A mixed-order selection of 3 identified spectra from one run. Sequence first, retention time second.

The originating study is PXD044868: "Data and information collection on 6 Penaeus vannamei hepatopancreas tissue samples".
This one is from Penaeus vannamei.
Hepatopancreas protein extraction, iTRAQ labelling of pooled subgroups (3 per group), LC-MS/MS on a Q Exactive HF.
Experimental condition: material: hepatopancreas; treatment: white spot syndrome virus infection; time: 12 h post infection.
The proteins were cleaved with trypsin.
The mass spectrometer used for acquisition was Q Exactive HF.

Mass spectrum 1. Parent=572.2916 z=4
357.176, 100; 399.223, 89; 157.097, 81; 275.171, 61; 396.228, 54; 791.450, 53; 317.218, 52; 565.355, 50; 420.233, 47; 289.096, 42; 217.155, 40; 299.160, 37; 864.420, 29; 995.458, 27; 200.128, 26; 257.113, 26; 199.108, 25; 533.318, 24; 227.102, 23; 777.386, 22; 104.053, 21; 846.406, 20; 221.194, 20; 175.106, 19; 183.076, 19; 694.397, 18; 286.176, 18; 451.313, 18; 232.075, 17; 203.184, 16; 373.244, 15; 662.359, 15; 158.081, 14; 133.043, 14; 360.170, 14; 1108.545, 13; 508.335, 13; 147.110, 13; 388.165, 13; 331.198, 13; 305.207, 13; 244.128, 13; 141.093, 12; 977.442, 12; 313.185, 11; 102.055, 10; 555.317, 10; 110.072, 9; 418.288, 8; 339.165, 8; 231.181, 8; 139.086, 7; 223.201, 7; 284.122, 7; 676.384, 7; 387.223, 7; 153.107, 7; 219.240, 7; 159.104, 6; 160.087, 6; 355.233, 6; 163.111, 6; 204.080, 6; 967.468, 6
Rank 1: (itraq8)-DIEDSMIC(cam)AGVPEGGK(itraq8) (prob. 0.99)
Matched peaks:
357.176, 100 (?); 399.223, 89 (?); 157.097, 81 (?); 275.171, 61 (?); 396.228, 54 (y5²⁺); 791.450, 53 (y5); 317.218, 52 (?); 565.355, 50 (y3); 420.233, 47 (b1); 289.096, 42 (internal C(cam)AG); 217.155, 40 (?); 299.160, 37 (?); 864.420, 29 (b5); 995.458, 27 (b6); 200.128, 26 (?); 257.113, 26 (?); 199.108, 25 (?); 533.318, 24 (b2); 227.102, 23 (?); 777.386, 22 (b4); 104.053, 21 (imm. M); 846.406, 20 (b5-H2O); 221.194, 20 (?); 175.106, 19 (?); 183.076, 19 (?); 694.397, 18 (y4); 286.176, 18 (?); 451.313, 18 (y1); 232.075, 17 (?); 203.184, 16 (?); 373.244, 15 (?); 662.359, 15 (b3); 158.081, 14 (?); 133.043, 14 (imm. C(cam)); 360.170, 14 (?); 1108.545, 13 (b7); 508.335, 13 (y2); 147.110, 13 (?); 388.165, 13 (?); 331.198, 13 (?); 305.207, 13 (?); 244.128, 13 (?); 141.093, 12 (?); 977.442, 12 (b6-H2O); 313.185, 11 (?); 102.055, 10 (imm. E); 555.317, 10 (?); 110.072, 9 (?); 418.288, 8 (?); 339.165, 8 (?); 231.181, 8 (?); 139.086, 7 (?); 223.201, 7 (?); 284.122, 7 (internal PEG); 676.384, 7 (y4-H2O); 387.223, 7 (y5-H2O²⁺); 153.107, 7 (?); 219.240, 7 (?); 159.104, 6 (?); 160.087, 6 (?); 355.233, 6 (?); 163.111, 6 (?); 204.080, 6 (?); 967.468, 6 (a6)
RT (min): 40.5

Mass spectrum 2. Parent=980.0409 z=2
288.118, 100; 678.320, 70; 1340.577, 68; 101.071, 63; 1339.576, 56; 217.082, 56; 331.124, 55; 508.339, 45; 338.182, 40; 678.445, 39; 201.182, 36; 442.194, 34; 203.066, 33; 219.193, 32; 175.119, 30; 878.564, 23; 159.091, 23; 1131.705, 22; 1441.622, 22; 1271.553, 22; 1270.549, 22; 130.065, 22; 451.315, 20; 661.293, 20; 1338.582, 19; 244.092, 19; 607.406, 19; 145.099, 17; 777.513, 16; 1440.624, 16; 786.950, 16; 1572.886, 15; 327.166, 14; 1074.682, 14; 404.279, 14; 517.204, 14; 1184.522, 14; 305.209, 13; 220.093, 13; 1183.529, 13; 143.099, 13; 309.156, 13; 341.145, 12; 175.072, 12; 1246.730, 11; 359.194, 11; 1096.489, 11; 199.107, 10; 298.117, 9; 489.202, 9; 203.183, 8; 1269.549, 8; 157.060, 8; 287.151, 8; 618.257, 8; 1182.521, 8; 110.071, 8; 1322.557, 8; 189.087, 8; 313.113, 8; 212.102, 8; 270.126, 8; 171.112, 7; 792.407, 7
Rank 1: SEAVPTQDGPVTVAVGK(itraq8) (prob. 0.99)
Matched peaks:
288.118, 100 (b3); 678.320, 70 (?); 1340.577, 68 (?); 101.071, 63 (imm. Q); 1339.576, 56 (?); 217.082, 56 (b2); 331.124, 55 (?); 508.339, 45 (y2); 338.182, 40 (?); 678.445, 39 (y4); 201.182, 36 (?); 442.194, 34 (internal PTQD); 203.066, 33 (?); 219.193, 32 (?); 175.119, 30 (?); 878.564, 23 (y6); 159.091, 23 (?); 1131.705, 22 (y9); 1441.622, 22 (?); 1271.553, 22 (?); 1270.549, 22 (?); 130.065, 22 (?); 451.315, 20 (y1); 661.293, 20 (?); 1338.582, 19 (?); 244.092, 19 (?); 607.406, 19 (y3); 145.099, 17 (?); 777.513, 16 (y5); 1440.624, 16 (?); 786.950, 16 (y13²⁺); 1572.886, 15 (y13); 327.166, 14 (internal PTQ); 1074.682, 14 (y8); 404.279, 14 (?); 517.204, 14 (?); 1184.522, 14 (?); 305.209, 13 (?); 220.093, 13 (?); 1183.529, 13 (?); 143.099, 13 (?); 309.156, 13 (internal PTQ-H2O); 341.145, 12 (?); 175.072, 12 (?); 1246.730, 11 (y10); 359.194, 11 (?); 1096.489, 11 (?); 199.107, 10 (?); 298.117, 9 (?); 489.202, 9 (?); 203.183, 8 (?); 1269.549, 8 (?); 157.060, 8 (?); 287.151, 8 (?); 618.257, 8 (?); 1182.521, 8 (?); 110.071, 8 (?); 1322.557, 8 (?); 189.087, 8 (a2); 313.113, 8 (?); 212.102, 8 (?); 270.126, 8 (?); 171.112, 7 (?); 792.407, 7 (?)
RT (min): 34.0

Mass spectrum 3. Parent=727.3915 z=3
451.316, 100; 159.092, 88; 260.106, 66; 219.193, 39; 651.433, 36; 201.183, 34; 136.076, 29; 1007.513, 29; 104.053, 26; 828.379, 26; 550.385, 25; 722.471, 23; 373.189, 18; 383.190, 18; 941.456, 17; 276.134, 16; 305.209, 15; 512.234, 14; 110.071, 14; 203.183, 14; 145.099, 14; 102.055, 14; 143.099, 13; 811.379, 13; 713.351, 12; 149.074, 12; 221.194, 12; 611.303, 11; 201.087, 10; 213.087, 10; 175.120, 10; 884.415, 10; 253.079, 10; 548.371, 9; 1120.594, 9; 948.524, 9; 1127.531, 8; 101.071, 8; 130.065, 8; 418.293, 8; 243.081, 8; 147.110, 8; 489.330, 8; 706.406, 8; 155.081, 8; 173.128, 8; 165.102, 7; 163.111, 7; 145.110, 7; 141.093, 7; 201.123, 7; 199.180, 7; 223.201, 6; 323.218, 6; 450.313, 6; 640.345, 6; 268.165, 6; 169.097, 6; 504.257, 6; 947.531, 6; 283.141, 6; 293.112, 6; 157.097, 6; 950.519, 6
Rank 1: MQLPGIDEVAEFQATVK(itraq8) (prob. 0.99)
Matched peaks:
451.316, 100 (y1); 159.092, 88 (?); 260.106, 66 (b2); 219.193, 39 (?); 651.433, 36 (y3); 201.183, 34 (?); 136.076, 29 (?); 1007.513, 29 (?); 104.053, 26 (imm. M); 828.379, 26 (?); 550.385, 25 (y2); 722.471, 23 (y4); 373.189, 18 (b3); 383.190, 18 (internal PGID); 941.456, 17 (?); 276.134, 16 (?); 305.209, 15 (whole tag); 512.234, 14 (internal PGIDE); 110.071, 14 (?); 203.183, 14 (?); 145.099, 14 (?); 102.055, 14 (imm. E); 143.099, 13 (?); 811.379, 13 (?); 713.351, 12 (?); 149.074, 12 (?); 221.194, 12 (?); 611.303, 11 (internal PGIDEV); 201.087, 10 (?); 213.087, 10 (?); 175.120, 10 (?); 884.415, 10 (b8); 253.079, 10 (?); 548.371, 9 (?); 1120.594, 9 (?); 948.524, 9 (?); 1127.531, 8 (?); 101.071, 8 (imm. Q); 130.065, 8 (?); 418.293, 8 (?); 243.081, 8 (b2-NH3); 147.110, 8 (?); 489.330, 8 (?); 706.406, 8 (?); 155.081, 8 (?); 173.128, 8 (?); 165.102, 7 (?); 163.111, 7 (?); 145.110, 7 (?); 141.093, 7 (?); 201.123, 7 (?); 199.180, 7 (?); 223.201, 6 (?); 323.218, 6 (?); 450.313, 6 (?); 640.345, 6 (b6); 268.165, 6 (internal LPG); 169.097, 6 (?); 504.257, 6 (?); 947.531, 6 (?); 283.141, 6 (?); 293.112, 6 (?); 157.097, 6 (?); 950.519, 6 (?)
RT (min): 53.6